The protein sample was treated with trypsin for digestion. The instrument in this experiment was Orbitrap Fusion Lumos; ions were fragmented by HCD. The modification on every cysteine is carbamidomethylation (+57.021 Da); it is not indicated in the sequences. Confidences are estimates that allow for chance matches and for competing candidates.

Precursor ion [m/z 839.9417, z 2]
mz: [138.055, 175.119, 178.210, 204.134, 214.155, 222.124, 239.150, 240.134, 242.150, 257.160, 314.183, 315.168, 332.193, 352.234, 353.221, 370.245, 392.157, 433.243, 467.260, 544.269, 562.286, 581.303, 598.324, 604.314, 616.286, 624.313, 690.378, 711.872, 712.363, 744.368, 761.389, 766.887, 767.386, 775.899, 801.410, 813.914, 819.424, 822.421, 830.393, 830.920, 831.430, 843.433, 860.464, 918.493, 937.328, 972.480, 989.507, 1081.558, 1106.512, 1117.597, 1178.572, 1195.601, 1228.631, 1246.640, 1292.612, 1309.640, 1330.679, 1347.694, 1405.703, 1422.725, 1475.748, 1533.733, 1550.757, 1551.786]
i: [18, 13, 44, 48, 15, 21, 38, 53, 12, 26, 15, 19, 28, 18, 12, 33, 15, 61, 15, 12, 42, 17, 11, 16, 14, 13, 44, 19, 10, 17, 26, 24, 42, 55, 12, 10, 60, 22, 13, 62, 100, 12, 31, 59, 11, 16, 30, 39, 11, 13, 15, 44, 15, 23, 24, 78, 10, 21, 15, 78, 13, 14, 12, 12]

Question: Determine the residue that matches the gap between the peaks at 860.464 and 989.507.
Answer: Gap of 129.043 observed, consistent with residue mass 129.043 for glutamate (E).

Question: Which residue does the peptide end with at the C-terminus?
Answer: Lysine, symbol K.

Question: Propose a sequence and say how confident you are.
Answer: {"KQINNYVEKETQGK": "confident"}

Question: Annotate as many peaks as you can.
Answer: [(204.134, "y2"), (332.193, "y3"), (433.243, "y4"), (562.286, "y5"), (690.378, "y6"), (819.424, "y7"), (918.493, "y8"), (1081.558, "y9"), (1195.601, "y10"), (1309.640, "y11"), (1422.725, "y12"), (711.872, "y12++"), (1550.757, "y13"), (775.899, "y13++"), (257.160, "b2"), (370.245, "b3"), (598.324, "b5"), (761.389, "b6"), (860.464, "b7"), (989.507, "b8"), (1117.597, "b9"), (1246.640, "b10"), (1347.694, "b11"), (1475.748, "b12"), (766.887, "b13++"), (314.183, "y3-H2O"), (315.168, "y3-NH3"), (544.269, "y5-H2O"), (801.410, "y7-H2O"), (1178.572, "y10-NH3"), (1292.612, "y11-NH3"), (1405.703, "y12-NH3"), (1533.733, "y13-NH3"), (767.386, "y13-NH3++"), (239.150, "b2-H2O"), (240.134, "b2-NH3"), (352.234, "b3-H2O"), (353.221, "b3-NH3"), (467.260, "b4-NH3"), (581.303, "b5-NH3"), (744.368, "b6-NH3"), (843.433, "b7-NH3"), (972.480, "b8-NH3"), (1228.631, "b10-H2O"), (1330.679, "b11-NH3"), (831.430, "parent-NH3++"), (214.155, "QI-CO internal"), (242.150, "QI internal"), (392.157, "NNY internal")]

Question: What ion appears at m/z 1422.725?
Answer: m/z 1422.725 is identified as y12, representing the last 12 residues (INNYVEKETQGK), charge 1+.

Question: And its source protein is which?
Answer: Alpha-1-antitrypsin (SERPINA1, F6U0C8), residues 219 to 232; it is shared, with other genes numbering 1.